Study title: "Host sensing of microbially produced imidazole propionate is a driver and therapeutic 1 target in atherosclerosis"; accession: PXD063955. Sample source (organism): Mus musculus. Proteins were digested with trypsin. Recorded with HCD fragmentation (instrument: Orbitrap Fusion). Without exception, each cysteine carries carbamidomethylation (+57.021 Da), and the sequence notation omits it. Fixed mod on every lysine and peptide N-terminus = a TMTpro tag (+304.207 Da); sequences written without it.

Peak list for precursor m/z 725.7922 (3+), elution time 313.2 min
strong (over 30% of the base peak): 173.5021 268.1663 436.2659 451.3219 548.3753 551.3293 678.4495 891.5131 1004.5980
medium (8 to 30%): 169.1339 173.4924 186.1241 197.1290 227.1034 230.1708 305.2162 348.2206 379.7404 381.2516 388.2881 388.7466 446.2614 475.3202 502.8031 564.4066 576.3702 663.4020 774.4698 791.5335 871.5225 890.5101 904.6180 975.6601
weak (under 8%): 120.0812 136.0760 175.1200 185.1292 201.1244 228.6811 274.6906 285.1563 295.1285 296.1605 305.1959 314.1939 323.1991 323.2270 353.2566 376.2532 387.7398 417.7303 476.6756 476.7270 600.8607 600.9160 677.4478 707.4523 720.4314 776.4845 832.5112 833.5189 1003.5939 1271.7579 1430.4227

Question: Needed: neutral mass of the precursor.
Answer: 2174.355 Da; that is (m/z − 1.00728) times 3.

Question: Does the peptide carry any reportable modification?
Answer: Nope.

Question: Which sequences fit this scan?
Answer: {"AVTSLDLPVAIINLK": 0.99}

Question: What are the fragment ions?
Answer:
169.1339  int(PV-CO)
185.1292  int(AI)
197.1290  int(PV)
201.1244  int(VT)
268.1663  int(PVA)
305.2162  cleaved tag
376.2532  b1+
381.2516  int(LPVA)
451.3219  y1+
475.3202  b2+
548.3753  a3+
564.4066  y2+
576.3702  b3+
663.4020  b4+
678.4495  y3+
776.4845  b5+
791.5335  y4+
891.5131  b6+
904.6180  y5+
975.6601  y6+
1004.5980  b7+
1271.7579  b10+

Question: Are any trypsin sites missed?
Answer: None were missed.